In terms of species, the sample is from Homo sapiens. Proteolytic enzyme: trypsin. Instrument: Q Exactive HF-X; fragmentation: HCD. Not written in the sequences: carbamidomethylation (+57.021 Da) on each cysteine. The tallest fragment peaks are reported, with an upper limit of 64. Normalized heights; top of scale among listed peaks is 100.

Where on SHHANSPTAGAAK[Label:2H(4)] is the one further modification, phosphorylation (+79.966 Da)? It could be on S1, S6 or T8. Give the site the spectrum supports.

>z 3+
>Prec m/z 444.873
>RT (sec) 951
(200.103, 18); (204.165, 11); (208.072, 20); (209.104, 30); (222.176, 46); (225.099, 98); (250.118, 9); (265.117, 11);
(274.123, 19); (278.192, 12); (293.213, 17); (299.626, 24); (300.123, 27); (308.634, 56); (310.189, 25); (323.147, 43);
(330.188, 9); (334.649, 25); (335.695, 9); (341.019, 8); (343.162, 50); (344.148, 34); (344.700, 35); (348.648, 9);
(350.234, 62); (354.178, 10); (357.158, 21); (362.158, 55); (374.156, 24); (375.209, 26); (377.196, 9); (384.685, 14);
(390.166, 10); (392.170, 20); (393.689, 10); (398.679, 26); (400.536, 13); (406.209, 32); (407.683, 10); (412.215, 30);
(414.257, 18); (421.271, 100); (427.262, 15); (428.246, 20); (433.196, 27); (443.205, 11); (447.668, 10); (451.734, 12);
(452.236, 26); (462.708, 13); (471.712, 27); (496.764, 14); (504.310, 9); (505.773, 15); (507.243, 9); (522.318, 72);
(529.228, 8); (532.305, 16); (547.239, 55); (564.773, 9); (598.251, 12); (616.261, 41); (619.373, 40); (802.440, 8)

The modification must be on S6, not on T8, to fit y7^2 at 310.189, y6 at 522.318 and y7 at 619.373. The observation of b2 at 225.099, b3 at 362.158 and b5 at 547.239 is consistent with S6 and inconsistent with S1. Site: S6. Peptide: SHHANS[Phospho]PTAGAAK[Label:2H(4)].

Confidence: 0.99
Assignments:
| m/z | ion |
|---|---|
| 200.103 | int. AGA |
| 204.165 | y2-H2O |
| 209.104 | int. HA |
| 222.176 | y2 |
| 225.099 | b2 |
| 265.117 | b5-H2O^2 |
| 274.123 | b5^2 |
| 293.213 | y3 |
| 308.634 | b6-H3PO4^2 |
| 310.189 | y7^2 |
| 323.147 | int. HAN |
| 344.148 | b3-H2O |
| 344.700 | y8-H3PO4^2 |
| 350.234 | y4 |
| 357.158 | b7-H3PO4^2 |
| 362.158 | b3 |
| 384.685 | y8-H2O^2 |
| 393.689 | y8^2 |
| 407.683 | b8-H3PO4^2 |
| 412.215 | p-H3PO4^3 |
| 421.271 | y5 |
| 433.196 | b4 |
| 443.205 | b9-H3PO4^2 |
| 447.668 | b8-H2O^2 |
| 471.712 | b10-H3PO4^2 |
| 504.310 | y6-H2O |
| 505.773 | y11-H3PO4^2 |
| 522.318 | y6 |
| 529.228 | b5-H2O |
| 547.239 | b5 |
| 616.261 | b6-H3PO4 |
| 619.373 | y7 |
| 802.440 | y9-H3PO4 |